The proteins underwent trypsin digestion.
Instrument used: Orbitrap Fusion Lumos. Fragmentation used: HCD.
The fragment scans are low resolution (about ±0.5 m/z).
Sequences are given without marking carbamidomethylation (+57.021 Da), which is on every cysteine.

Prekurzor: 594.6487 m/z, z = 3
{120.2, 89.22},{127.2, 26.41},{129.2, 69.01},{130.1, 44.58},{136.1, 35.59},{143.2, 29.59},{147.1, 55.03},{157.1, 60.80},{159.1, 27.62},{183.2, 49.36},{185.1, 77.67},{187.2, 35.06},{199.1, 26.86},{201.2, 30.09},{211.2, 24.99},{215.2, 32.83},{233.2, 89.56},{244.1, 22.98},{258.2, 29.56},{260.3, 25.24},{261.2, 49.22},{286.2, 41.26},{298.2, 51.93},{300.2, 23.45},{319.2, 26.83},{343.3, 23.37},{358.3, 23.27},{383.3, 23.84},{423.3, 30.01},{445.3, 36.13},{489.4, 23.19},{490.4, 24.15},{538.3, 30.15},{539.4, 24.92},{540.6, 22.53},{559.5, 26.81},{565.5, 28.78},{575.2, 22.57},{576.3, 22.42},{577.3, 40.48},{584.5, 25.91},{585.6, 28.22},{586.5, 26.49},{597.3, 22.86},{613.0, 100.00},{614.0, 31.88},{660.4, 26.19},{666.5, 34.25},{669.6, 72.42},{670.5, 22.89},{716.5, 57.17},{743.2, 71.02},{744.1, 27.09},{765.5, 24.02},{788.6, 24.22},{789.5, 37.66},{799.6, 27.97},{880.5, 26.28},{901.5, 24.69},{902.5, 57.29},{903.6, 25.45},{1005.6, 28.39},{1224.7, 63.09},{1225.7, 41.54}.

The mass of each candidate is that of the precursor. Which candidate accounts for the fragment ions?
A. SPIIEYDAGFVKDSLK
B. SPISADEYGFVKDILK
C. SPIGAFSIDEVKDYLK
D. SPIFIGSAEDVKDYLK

It is D, SPIFIGSAEDVKDYLK.

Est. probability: 99%
Fragment ions:
- 120.2: imm(F)
- 129.2: y1-18
- 136.1: imm(Y)
- 147.1: y1
- 157.1: a2
- 185.1: b2
- 260.3: y2
- 298.2: b3
- 383.3: y6^2
- 423.3: y3
- 445.3: b4
- 538.3: y4
- 584.5: y10^2
- 613.0: y11^2
- 660.4: y12-18^2
- 666.5: y5
- 669.6: y12^2
- 743.2: y13^2
- 765.5: y6
- 799.6: y14^2
- 880.5: y7
- 902.5: b9
- 903.6: b9 isotope
- 1224.7: y11
- 1225.7: y11 isotope